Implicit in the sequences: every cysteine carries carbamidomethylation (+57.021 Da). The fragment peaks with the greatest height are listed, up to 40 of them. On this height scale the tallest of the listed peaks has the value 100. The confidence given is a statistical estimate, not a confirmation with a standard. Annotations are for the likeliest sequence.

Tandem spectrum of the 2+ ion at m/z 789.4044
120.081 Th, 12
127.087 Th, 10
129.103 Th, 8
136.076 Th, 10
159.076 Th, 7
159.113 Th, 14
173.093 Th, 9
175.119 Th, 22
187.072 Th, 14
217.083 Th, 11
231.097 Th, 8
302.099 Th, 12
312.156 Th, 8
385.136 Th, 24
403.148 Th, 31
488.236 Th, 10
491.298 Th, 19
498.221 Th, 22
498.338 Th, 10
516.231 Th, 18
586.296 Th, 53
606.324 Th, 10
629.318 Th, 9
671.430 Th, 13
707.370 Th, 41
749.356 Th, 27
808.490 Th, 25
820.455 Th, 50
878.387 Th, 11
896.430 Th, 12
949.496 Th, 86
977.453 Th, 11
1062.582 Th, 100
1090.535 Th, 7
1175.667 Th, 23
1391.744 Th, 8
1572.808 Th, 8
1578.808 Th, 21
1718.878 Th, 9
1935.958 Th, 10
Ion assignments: 159.076 a2; 175.119 y1; 187.072 b2; 217.083 int DT; 302.099 b3; 385.136 b4-H2O; 403.148 b4; 488.236 a5; 491.298 y4; 498.221 b5-H2O; 516.231 b5; 606.324 y5; 629.318 b6; 707.370 y6; 820.455 y7; 949.496 y8; 1062.582 y9; 1175.667 y10; 1391.744 y12
Peptide call: DADTLLELTDTSKR [99%]
Mods: none | Molecular formula: C65H112N18O27 | Monoisotopic mass: 1576.7944 Da | Error: -0.1 ppm | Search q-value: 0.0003 | Species: Enterobacter cloacae | Measured neutral mass: 1576.794 Da

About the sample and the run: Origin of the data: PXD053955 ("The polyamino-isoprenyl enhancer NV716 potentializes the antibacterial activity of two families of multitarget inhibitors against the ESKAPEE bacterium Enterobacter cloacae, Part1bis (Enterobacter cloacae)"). Source organism: Enterobacter cloacae. Conditions of this sample: strain: ATCC 23355; material: cell lysate; extract: streptavidin enrichment of click-labelled proteins. Digestion: trypsin. MS/MS acquired on Q Exactive Plus. Fragment m/z values are singly charged equivalents where a charge could be assigned, and as recorded otherwise.